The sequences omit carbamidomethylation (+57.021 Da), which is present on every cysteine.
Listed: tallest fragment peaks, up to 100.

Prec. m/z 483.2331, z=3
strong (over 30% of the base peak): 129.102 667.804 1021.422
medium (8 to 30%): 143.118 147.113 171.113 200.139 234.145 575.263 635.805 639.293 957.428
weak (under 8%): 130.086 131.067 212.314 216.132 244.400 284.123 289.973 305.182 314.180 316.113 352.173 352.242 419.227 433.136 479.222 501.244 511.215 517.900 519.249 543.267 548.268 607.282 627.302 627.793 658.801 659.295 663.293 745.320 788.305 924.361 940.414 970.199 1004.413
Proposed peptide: LGGAKPNM[+15.9949]DENASK
Chance of being right: 99%
Chemical formula: C58H98N18O23S
Theoretical neutral mass: 1446.6773 Da
Bonds covered: 10 of 13
Order taken from the database: G3-A4, P6-M8
Fragment assignments: 147.113 is y1 +K; 234.145 is y2 +S; 305.182 is y3 +A; 419.227 is y4 +N; 548.268 is y5 +E; 663.293 is y6 +D; 1021.422 is y9 +PNM[+15.9949]; 511.215 is y9^2+; 575.263 is y10^2+ +K; 639.293 is y12^2+ +GA; 667.804 is y13^2+ +G; 171.113 is b2 +LG; 129.102 is y1-18; 130.086 is y1-17; 216.132 is y2-18; 957.428 is y9-64; 543.267 is y10-64^2+; 635.805 is y13-64^2+; 658.801 is y13-18^2+; 659.295 is y13-17^2+; 143.118 is a2; 200.139 is a3; 314.180 is GGAK internal

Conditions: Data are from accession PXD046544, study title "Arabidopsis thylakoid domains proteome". The sample was obtained from Arabidopsis thaliana. Experimental condition: strain: Col-0; genotype: wild type; material: thylakoid stroma lamellae fraction. Digestion enzyme: trypsin. Mass spectrometer: Q Exactive. Fragmentation method: HCD.